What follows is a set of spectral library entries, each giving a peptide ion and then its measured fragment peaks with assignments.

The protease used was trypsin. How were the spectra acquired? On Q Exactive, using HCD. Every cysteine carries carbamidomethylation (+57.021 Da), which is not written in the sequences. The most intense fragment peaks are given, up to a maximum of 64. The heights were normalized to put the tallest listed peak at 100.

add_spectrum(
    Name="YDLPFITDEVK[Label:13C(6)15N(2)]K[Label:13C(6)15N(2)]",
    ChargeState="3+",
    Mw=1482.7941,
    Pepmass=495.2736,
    peak_list=[(101.071,3),(102.056,13,"immonium E"),(110.072,13),(119.050,9),(120.081,69,"immonium F"),(129.103,14),(130.066,4),(130.087,3),(136.076,100,"immonium Y"),(137.104,15),(137.117,47,"y1-H2O"),(143.119,5),(147.045,9),(147.113,3),(155.128,18,"y1"),(159.092,4),(173.129,14),(175.120,13),(179.311,3),(183.114,4),(183.150,4,"internal-LP-CO"),(185.128,11),(185.164,5),(187.145,3,"y3-NH3²⁺"),(199.181,23),(201.124,25),(207.114,3),(211.145,3,"internal-LP"),(215.139,3,"internal-IT"),(217.082,9,"internal-TD"),(217.134,32,"internal-PF-CO"),(219.114,4),(219.150,17),(227.175,12),(233.093,5),(233.165,5),(236.185,3,"internal-VK[Label:13C(6)15N(2)]"),(245.076,4,"internal-DE"),(245.129,22,"internal-PF"),(247.144,4),(251.102,16,"a2"),(258.025,4),(268.208,4),(279.097,18,"b2"),(283.112,3),(291.236,15,"y2"),(307.010,25),(344.023,6),(346.126,6,"internal-TDE"),(358.212,9,"internal-LPF"),(390.306,3,"y3"),(392.187,3,"b3"),(473.005,8),(489.232,4,"b4"),(519.345,3,"y4"),(546.817,18,"y9²⁺"),(549.963,5),(634.371,4,"y5"),(651.345,5),(735.423,25,"y6"),(743.437,6),(764.437,18),(848.504,13,"y7")]
)
Confidence in the match: very high, 99%

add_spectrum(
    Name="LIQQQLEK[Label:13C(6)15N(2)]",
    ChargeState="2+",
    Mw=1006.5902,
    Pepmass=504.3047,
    peak_list=[(101.072,28,"immonium Q"),(102.056,20,"immonium E"),(108.119,6),(110.072,13),(115.022,12),(120.081,17),(129.067,10),(129.103,18),(131.082,8),(133.043,10),(136.076,28),(137.104,26),(137.117,66,"y1-H2O"),(143.118,12),(155.128,34,"y1"),(159.077,6),(160.043,14),(173.129,13),(176.021,7),(178.053,21),(183.113,38),(185.128,21),(199.181,100,"a2"),(201.124,25),(204.068,6),(204.081,8),(211.108,6),(214.155,7),(227.176,14,"b2"),(234.024,18),(240.098,14),(242.150,8),(247.026,22),(248.149,5),(252.180,23),(256.165,6),(257.124,12),(266.160,9,"y2-H2O"),(284.170,8,"y2"),(302.195,10),(368.157,22),(382.212,9,"y6-H2O²⁺"),(385.181,6,"internal-QQQ"),(396.222,7),(418.996,7),(441.262,12),(471.207,7),(471.708,7),(476.216,9),(480.257,6),(525.313,6,"y4"),(532.205,7),(532.314,7),(599.764,6),(600.259,7),(608.775,10),(635.355,6,"y5-H2O"),(647.344,5),(653.366,8,"y5"),(763.426,13,"y6-H2O"),(764.406,28,"y6-NH3"),(775.395,6),(781.431,37,"y6"),(894.506,7,"y7")]
)
Confidence in the match: very high, 99%

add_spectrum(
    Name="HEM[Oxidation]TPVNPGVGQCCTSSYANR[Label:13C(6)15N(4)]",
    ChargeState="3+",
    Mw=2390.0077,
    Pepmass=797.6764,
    peak_list=[(110.072,23,"immonium H"),(137.117,20),(155.082,67,"internal-PG"),(178.054,53),(185.127,28,"y1"),(186.087,18,"internal-GQ"),(299.168,19,"y2"),(370.207,34,"y3"),(397.423,25),(515.193,57,"b4"),(707.332,34,"y6"),(711.308,93,"b6"),(783.834,55,"y14²⁺"),(808.378,32,"y7"),(825.354,100,"b7"),(968.414,71,"y8"),(1128.431,70,"y9"),(1313.499,66,"y11")]
)
Confidence in the match: very high, 99%